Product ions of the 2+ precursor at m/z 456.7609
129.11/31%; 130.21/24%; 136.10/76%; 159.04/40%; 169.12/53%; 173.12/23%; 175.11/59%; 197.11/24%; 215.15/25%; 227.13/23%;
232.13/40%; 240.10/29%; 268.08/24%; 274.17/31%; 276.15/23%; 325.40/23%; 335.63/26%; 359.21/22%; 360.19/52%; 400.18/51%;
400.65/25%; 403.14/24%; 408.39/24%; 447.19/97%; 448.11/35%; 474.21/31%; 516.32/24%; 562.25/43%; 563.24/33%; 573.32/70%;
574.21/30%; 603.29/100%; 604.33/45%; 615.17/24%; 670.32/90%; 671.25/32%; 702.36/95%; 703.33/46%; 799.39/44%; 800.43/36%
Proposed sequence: LEPGLEVR (confident, 99%)
Mass error: -0.4 ppm; Bond coverage: 7 of 7; Species: Trichodesmium erythraeum; Precursor neutral mass: 911.507 Da
Annotated peaks:
y1 175.11
y2 274.17
y3 403.14
y4 516.32
y5 573.32
y6 670.32
y6^2 335.63
y7 799.39
y7^2 400.18
a2 215.15
y5+i 574.21
y6+i 671.25

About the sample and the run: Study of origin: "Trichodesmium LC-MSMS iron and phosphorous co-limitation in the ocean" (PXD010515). Taxon: Trichodesmium erythraeum IMS101. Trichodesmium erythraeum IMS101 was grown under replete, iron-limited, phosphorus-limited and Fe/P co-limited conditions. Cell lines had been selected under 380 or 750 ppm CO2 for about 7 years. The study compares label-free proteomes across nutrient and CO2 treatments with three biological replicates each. Conditions of this sample: strain: IMS101. Protease: trypsin. The mass spectrometer used for acquisition was Orbitrap Fusion. Fragment m/z values are accurate only to about 0.5.